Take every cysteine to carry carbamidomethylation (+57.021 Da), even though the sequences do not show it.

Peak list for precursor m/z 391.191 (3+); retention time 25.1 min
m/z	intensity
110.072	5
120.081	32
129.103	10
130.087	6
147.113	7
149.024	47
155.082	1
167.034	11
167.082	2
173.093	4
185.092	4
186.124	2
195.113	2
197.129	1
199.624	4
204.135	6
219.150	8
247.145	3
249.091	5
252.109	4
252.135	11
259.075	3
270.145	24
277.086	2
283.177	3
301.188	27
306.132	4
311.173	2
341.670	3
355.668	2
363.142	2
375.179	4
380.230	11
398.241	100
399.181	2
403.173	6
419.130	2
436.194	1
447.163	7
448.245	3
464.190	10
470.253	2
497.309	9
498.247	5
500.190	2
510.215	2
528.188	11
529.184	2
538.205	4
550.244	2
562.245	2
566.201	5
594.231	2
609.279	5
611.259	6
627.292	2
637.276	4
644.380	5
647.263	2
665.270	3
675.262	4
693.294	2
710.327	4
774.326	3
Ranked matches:
#1 M(+15.99)EGGHFVPPGK: confident, 99%
Elemental formula: C52H78N14O15S
Theoretical neutral mass: 1170.5492 Da
Intensity explained: 66%
Bond coverage: 7 of 10
Protein: 182 kDa tankyrase-1-binding protein (TNKS1BP1, Q9C0C2)
Position in protein: 1143-1153
Organism: Homo sapiens
Explained peaks:
110.072,imm(H)
120.081,imm(F)
129.103,y1-H2O
130.087,y1-NH3
147.113,y1
155.082,PG internal
186.124,y2-H2O
195.113,PP internal
197.129,VP internal
199.624,y4 2+
204.135,y2
219.150,FV-CO internal
247.145,FV internal
249.091,a2
252.109,GGH internal
252.135,PPG internal
259.075,b2-H2O
277.086,b2
283.177,y3-H2O
301.188,y3
380.230,y4-H2O
398.241,y4
399.181,GGHF internal
436.194,b8 2+
448.245,y9 2+
464.190,b5-CH4SO
497.309,y5
500.190,a5
528.188,b5
611.259,b6-CH4SO
644.380,y6
647.263,a6
675.262,b6
710.327,b7-CH4SO
774.326,b7

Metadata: In terms of species, the sample is from Homo sapiens. Digestion enzyme: trypsin. Fragmented using HCD.